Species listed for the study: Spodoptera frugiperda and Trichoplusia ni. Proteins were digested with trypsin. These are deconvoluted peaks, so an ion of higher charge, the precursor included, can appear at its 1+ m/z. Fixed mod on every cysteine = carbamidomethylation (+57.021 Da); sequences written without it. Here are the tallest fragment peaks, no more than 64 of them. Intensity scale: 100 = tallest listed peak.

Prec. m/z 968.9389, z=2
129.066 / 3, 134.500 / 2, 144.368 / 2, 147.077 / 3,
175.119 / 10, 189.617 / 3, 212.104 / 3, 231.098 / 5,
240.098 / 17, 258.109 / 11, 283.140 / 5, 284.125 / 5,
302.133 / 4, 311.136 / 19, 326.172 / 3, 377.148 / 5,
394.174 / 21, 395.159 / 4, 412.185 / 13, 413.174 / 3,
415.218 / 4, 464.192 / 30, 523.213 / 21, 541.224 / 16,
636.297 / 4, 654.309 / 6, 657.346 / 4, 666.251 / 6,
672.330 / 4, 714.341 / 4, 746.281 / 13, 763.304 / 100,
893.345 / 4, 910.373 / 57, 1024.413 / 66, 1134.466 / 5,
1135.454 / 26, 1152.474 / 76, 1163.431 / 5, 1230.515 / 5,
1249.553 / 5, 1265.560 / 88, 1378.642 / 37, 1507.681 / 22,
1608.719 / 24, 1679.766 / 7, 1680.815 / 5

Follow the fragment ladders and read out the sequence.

At charge 2+, a precursor m/z of 968.9389 gives a neutral mass of 1935.863 Da.

y series, C-terminal residue first, counted from water plus a proton (19.018):
y1 175.119: +156.101 = R
y3 464.192: +289.073 = a gap consistent with C(+57.02) + E
y5 666.251: +202.059 = a gap consistent with A + M, or D + S
y6 763.304: +97.053 = P
y7 910.373: +147.069 = F
y8 1024.413: +114.040 = N
y9 1152.474: +128.061 = Q
y10 1265.560: +113.086 = L/I
y11 1378.642: +113.082 = L/I
y12 1507.681: +129.039 = E
y13 1608.719: +101.038 = T
y14 1679.766: +71.047 = A
MH+ - last y ion: 257.10 = a gap consistent with A + W, or E + Q

Combined: <gap 257.10>ATELLQNFP<gap 202.059><gap 289.073>R. These steps give only the mass of each gap. Mass does not tell L from I, so L stands for either.

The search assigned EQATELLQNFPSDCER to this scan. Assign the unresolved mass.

The gap of 257.10 is EQ, calculated 257.101.
The gap of 202.059 is SD, calculated 202.059.
The gap of 289.073 is C(+57.02)E, calculated 289.073.
Its calculated mass is 1935.863 Da, and the precursor gives 1935.863.

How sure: near certain, 99%
Fragment assignments: 175.119 = y1; 231.098 = internal-TE; 240.098 = b2-18; 258.109 = b2; 284.125 = internal-ATE-18; 302.133 = internal-ATE; 311.136 = b3-18; 412.185 = b4-18; 415.218 = internal-ATEL; 464.192 = y3; 541.224 = b5-18; 654.309 = b6-18; 666.251 = y5; 746.281 = y6-17; 763.304 = y6; 893.345 = y7-17; 910.373 = y7; 1024.413 = y8; 1134.466 = y9-18; 1135.454 = y9-17; 1152.474 = y9; 1265.560 = y10; 1378.642 = y11; 1507.681 = y12; 1608.719 = y13; 1679.766 = y14